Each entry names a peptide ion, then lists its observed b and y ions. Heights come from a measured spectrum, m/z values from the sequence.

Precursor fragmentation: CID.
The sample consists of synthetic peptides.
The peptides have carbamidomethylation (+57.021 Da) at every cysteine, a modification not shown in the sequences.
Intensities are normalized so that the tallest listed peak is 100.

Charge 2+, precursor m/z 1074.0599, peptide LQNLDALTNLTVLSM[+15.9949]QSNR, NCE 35
356.19; 2 <b3> / 376.19; 3 <y3> / 469.28; 2 <b4> / 504.25; 8 <y4> /
584.30; 5 <b5> / 639.83; 2 <y11++> / 651.29; 14 <y5> / 655.34; 4 <b6> /
738.32; 59 <y6> / 768.43; 7 <b7> / 851.40; 100 <y7> / 869.47; 8 <b8> /
896.47; 2 <y16++> / 950.47; 29 <y8> / 953.49; 5 <y17++> / 983.52; 7 <b9> /
1017.52; 3 <y18++> / 1051.52; 44 <y9> / 1096.60; 11 <b10> / 1164.60; 19 <y10> /
1197.65; 9 <b11> / 1278.65; 47 <y11> / 1296.72; 22 <b12> / 1379.69; 36 <y12> /
1409.80; 15 <b13> / 1492.78; 13 <y13> / 1496.83; 4 <b14> / 1563.82; 9 <y14> /
1643.87; 2 <b15> / 1678.84; 7 <y15> / 1771.93; 3 <b16> / 1791.93; 2 <y16> /
1858.96; 1 <b17> / 1905.97; 2 <y17> / 1973.00; 2 <b18>

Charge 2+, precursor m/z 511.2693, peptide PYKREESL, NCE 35
219.13; 9 <y2> / 261.12; 19 <b2> / 337.68; 3 <b5++> / 381.21; 10 <y6++> /
389.22; 5 <b3> / 402.21; 45 <b6++> / 445.72; 100 <b7++> / 462.74; 50 <y7++> /
545.32; 5 <b4> / 633.32; 24 <y5> / 674.36; 10 <b5> / 761.42; 81 <y6> /
803.40; 22 <b6> / 890.44; 3 <b7> / 924.48; 28 <y7>

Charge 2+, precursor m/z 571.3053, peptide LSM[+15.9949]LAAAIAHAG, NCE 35
270.15; 6 <y6++> / 284.14; 26 <y3> / 341.19; 3 <y8++> / 348.16; 18 <b3> /
355.17; 39 <y4> / 397.73; 5 <y9++> / 461.24; 18 <b4> / 468.26; 100 <y5> /
471.25; 42 <y10++> / 498.27; 34 <b10++> / 514.76; 34 <y11++> / 532.28; 39 <b5> /
533.79; 42 <b11++> / 539.29; 76 <y6> / 603.32; 21 <b6> / 610.33; 85 <y7> /
674.35; 37 <b7> / 681.37; 55 <y8> / 787.44; 26 <b8> / 794.45; 32 <y9> /
858.48; 15 <b9> / 941.49; 8 <y10> / 995.53; 6 <b10> / 1028.52; 3 <y11>